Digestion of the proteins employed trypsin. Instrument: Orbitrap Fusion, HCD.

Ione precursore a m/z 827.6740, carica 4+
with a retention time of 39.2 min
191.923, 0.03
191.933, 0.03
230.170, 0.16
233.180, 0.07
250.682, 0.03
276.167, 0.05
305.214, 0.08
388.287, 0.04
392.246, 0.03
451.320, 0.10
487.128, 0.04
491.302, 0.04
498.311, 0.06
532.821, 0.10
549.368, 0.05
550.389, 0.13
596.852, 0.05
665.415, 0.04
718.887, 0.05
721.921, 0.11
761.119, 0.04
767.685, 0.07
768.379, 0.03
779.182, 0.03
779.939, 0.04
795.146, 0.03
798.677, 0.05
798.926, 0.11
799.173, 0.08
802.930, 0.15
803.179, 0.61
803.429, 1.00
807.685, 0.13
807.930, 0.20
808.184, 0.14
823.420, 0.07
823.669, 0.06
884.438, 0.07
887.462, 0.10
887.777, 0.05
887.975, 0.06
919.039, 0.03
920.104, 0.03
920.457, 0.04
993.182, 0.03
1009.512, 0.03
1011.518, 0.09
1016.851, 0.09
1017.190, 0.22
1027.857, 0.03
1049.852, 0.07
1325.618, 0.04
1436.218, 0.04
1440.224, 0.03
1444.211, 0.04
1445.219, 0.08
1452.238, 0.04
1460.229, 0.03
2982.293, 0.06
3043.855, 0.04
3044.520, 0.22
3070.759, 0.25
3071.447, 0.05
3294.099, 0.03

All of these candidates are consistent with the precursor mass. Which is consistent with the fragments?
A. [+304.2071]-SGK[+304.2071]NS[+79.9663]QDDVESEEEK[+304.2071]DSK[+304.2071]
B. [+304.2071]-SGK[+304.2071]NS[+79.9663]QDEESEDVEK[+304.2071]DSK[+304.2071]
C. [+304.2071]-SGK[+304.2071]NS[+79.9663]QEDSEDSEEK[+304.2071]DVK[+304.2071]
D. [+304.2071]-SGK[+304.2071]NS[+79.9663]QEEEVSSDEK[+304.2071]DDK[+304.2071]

C = [+304.2071]-SGK[+304.2071]NS[+79.9663]QEDSEDSEEK[+304.2071]DVK[+304.2071].

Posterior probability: 0.99
Assignments: 451.32 is y1 +K[+304.2071], 550.39 is y2 +V, 665.42 is y3 +D, 549.37 is y4(2+) +K[+304.2071], 721.92 is y7(2+) +SEE, 1009.51 is y12(2+), 392.25 is b1 +[+304.2071]-S, 498.31 is b4(2+) +GK[+304.2071]N, 920.10 is b16(3+), 532.82 is b5-H3PO4(2+), 596.85 is b6-H3PO4(2+), 718.89 is b8-H3PO4(2+), 884.44 is b11-H3PO4(2+), 803.18 is p-H3PO4(4+), 823.42 is p-NH3(4+), 305.21 is whole tag, 803.43 is p-H3PO4(4+)+i, 823.67 is p-NH3(4+)+i